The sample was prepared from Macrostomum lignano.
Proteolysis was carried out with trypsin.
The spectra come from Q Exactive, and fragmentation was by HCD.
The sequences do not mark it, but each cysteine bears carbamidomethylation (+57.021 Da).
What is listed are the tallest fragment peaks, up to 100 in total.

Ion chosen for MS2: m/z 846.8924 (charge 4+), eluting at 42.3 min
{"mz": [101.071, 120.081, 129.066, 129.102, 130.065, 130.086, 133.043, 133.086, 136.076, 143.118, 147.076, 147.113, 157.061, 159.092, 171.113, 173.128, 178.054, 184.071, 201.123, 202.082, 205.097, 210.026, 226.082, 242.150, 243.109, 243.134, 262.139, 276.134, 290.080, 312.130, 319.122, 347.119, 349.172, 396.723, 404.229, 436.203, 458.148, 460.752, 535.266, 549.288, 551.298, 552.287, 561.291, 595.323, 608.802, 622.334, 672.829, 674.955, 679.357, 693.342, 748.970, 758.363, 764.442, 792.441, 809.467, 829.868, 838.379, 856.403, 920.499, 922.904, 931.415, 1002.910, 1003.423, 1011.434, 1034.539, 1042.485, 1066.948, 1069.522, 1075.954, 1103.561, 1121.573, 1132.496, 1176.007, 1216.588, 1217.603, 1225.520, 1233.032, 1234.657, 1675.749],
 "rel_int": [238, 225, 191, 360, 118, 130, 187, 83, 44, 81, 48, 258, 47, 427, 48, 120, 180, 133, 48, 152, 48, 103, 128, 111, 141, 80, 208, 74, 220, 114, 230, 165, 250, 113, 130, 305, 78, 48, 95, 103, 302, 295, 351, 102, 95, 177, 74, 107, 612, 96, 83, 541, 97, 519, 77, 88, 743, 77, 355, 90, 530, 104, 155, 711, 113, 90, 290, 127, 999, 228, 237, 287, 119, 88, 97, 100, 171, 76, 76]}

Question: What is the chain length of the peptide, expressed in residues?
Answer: 30 amino acid residues.

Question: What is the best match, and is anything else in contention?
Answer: KGFAFAGLQNSIECWCGNQFGRYGSLSSDK
Probability: 0.99

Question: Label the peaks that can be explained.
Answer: 1075.954 y18²⁺, 838.379 y15²⁺, 1011.434 y17²⁺, 679.357 b7, 758.363 y14²⁺, 931.415 y16²⁺, 792.441 b8, 159.092 imm W, 129.102 y1-H2O, 920.499 b9, 561.291 b11²⁺, 436.203 y4, 551.298 b5, 552.287 b11-H2O²⁺, 1066.948 y18-H2O²⁺, 1132.496 y19²⁺, 147.113 y1, 349.172 y3, 101.071 imm Q, 1121.573 b11, 319.122 internal CW-CO, 1103.561 b11-H2O, 120.081 imm F, 290.080 internal EC, 262.139 y2, 129.066 internal AG, 133.043 imm C(cam), 622.334 b6, 1233.032 y21²⁺, 347.119 internal CW, 202.082 internal NS, 243.109 internal QN, 184.071 internal NS-H2O, 130.086 y1-NH3, 404.229 b4, 1069.522 y10, 173.128 internal SI-CO, 1176.007 y20²⁺, 396.723 b8²⁺, 1034.539 b10, 242.150 internal LQ, 549.288 y5, 764.442 a8, 693.342 y7, 535.266 y10²⁺, 608.802 y11²⁺, 922.904 y16-NH3²⁺, 1216.588 y11, 829.868 y15-NH3²⁺, 143.118 internal GL-CO, 243.134 internal IE, 856.403 y8, 1675.749 y15, 1234.657 b12, 276.134 internal QF, 672.829 y12²⁺, 205.097 internal GF, 171.113 internal GL, 460.752 b9²⁺, 201.123 internal SI, 136.076 imm Y

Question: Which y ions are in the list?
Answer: y1, y2, y3, y4, y5, y7, y8, y10, y11, y12, y14, y15, y16, y17, y18, y19, y20 and y21.

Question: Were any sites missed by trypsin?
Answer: 2, namely after K1 and R22.

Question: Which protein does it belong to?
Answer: WSC domain-containing protein (BOX15_Mlig005686g1, A0A267FCL2), residues 440 to 469.